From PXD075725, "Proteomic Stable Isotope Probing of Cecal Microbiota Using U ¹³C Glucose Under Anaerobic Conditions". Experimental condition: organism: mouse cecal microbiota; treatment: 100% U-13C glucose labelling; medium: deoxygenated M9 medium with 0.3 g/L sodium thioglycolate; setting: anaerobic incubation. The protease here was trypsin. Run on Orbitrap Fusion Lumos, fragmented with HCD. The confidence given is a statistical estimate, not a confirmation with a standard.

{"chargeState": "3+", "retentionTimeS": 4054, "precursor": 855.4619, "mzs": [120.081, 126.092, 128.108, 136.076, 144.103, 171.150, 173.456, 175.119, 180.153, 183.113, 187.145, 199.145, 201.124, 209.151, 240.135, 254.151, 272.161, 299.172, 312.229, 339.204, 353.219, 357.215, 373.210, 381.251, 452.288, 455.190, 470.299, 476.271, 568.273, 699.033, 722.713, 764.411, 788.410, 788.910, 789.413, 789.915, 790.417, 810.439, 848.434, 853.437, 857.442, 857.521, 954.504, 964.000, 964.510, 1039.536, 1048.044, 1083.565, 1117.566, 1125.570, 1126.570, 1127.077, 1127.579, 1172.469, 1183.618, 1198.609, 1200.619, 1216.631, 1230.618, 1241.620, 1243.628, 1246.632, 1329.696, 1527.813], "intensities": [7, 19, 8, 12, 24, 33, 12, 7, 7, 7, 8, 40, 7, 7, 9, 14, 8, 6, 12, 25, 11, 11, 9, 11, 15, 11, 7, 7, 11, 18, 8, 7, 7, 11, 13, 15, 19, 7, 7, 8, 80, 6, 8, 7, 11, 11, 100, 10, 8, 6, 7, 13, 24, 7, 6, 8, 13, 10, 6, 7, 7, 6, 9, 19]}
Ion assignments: immonium F at 120.08, a2 at 171.15, b2 at 199.15, internal-APA at 240.14, internal-ISA-H2O at 254.15, internal-ISA at 272.16, b3 at 312.23, b4-H2O at 381.25, b5-H2O at 452.29, internal-PAGND at 455.19, b5 at 470.30, internal-PAGNDL at 568.27, y13²⁺ at 764.41, y22³⁺ at 789.41, y17²⁺ at 964.00, y17²⁺ 13C at 964.51, y19-NH3²⁺ at 1039.54, y19²⁺ at 1048.04, y20²⁺ at 1083.57, y9 at 1117.57, y21²⁺ at 1127.08, y21²⁺ 13C at 1127.58, y22²⁺ at 1183.62, y10-H2O at 1198.61, b23-H2O²⁺ at 1200.62, y10 at 1216.63, y13 at 1527.81
Ranking:
#1 VVISAPAGNDLPTIVFNTNHE[+14.0157]TLK, less likely, 35%
Neutral mass: 2563.364 Da